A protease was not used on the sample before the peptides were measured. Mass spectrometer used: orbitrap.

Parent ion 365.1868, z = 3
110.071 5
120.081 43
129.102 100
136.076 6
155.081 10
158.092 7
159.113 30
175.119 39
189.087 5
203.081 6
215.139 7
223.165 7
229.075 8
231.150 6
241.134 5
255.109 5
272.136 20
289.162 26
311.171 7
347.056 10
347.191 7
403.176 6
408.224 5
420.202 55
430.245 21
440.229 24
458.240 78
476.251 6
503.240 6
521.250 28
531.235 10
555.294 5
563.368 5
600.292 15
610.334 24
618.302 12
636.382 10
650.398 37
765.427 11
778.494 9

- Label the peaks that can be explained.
  b4-H2O 458.240
y3 420.202
F immonium 120.081
y1 175.119
y4 521.250
y2 289.162
y2-NH3 272.136
y5-H2O 600.292
y5 618.302
b3-H2O 311.171
y1-NH3 158.092
y3-NH3 403.176
y4-H2O 503.240
b4 476.251
b5-H2O 555.294

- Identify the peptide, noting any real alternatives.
  * EAKFPTMNR (0.99)

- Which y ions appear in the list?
  y1, y2, y3, y4 and y5.

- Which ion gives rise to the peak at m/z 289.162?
  Peak m/z 289.162 -> y2: the last 2 residues (NR), charge 1+.

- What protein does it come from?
  Protein kinase C delta type (PRKCD, Q05655), residues 136 to 144.